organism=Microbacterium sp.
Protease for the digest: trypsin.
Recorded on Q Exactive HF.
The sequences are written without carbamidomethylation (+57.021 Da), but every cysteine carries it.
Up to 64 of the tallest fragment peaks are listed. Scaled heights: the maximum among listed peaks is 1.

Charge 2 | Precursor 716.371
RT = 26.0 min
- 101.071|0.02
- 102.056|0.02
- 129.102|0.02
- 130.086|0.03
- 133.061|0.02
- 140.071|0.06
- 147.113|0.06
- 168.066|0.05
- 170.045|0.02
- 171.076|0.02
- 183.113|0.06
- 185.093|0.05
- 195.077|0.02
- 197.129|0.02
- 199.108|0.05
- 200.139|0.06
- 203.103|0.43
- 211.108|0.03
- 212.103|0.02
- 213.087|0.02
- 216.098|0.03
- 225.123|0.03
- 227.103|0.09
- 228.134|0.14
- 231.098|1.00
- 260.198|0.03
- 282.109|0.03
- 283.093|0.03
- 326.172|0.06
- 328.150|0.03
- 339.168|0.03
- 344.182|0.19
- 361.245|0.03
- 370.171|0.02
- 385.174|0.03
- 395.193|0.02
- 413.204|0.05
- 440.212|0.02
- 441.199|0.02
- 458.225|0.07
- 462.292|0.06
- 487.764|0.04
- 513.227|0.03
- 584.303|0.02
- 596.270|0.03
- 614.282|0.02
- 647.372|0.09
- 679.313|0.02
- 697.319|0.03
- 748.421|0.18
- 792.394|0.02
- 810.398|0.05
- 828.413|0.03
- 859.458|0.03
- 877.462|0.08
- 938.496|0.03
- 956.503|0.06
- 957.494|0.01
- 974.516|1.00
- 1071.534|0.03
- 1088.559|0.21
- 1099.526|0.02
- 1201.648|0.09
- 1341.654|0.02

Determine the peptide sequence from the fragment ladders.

Precursor: m/z 716.371; charge: 2+; neutral mass: 1430.727 Da.

y series | from C-terminus | start H2O + H+ (19.018):
y1 147.113: +128.095 = K
y2 260.198: +113.085 = L/I
y3 361.245: +101.047 = T
y4 462.292: +101.047 = T
y6 647.372: +185.080 = possibly A + N, or G + Q (order not shown)
y7 748.421: +101.049 = T
y8 877.462: +129.041 = E
y9 974.516: +97.054 = P
y10 1088.559: +114.043 = N
y11 1201.648: +113.089 = L/I
Taking the last y ion from MH+ leaves 230.09 = possibly E + T (order not shown)

b series, read from the N-terminus, starting from a proton (1.007):
b2 231.098: +230.091 = possibly E + T, or M + V (order not shown)
b3 344.182: +113.084 = L/I
b4 458.225: +114.043 = N

Reading, N- to C-terminus: [230.091 Da]LNPET[185.080 Da]TTLK (unresolved stretches are given as masses). L stands for leucine or isoleucine, which have the same mass.

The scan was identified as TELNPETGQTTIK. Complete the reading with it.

Gap 230.091 -> TE (230.090)
Gap 185.080 -> GQ (185.080)
Its calculated mass is 1430.725 Da, and the precursor gives 1430.727.

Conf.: confident
Peak annotations:
  101.071 imm(Q)
  102.056 imm(E)
  129.102 y1-H2O
  130.086 y1-NH3
  147.113 y1
  199.108 PE-CO internal
  200.139 LN-CO internal
  203.103 a2
  212.103 NP internal
  213.087 b2-H2O
  227.103 PE internal
  228.134 LN internal
  231.098 b2
  260.198 y2
  326.172 b3-H2O
  328.150 PET internal
  344.182 b3
  361.245 y3
  385.174 PETG internal
  440.212 b4-H2O
  441.199 b4-NH3
  458.225 b4
  462.292 y4
  487.764 y9 2+
  513.227 PETGQ internal
  614.282 PETGQT internal
  647.372 y6
  748.421 y7
  859.458 y8-H2O
  877.462 y8
  956.503 y9-H2O
  957.494 y9-NH3
  974.516 y9
  1071.534 y10-NH3
  1088.559 y10
  1201.648 y11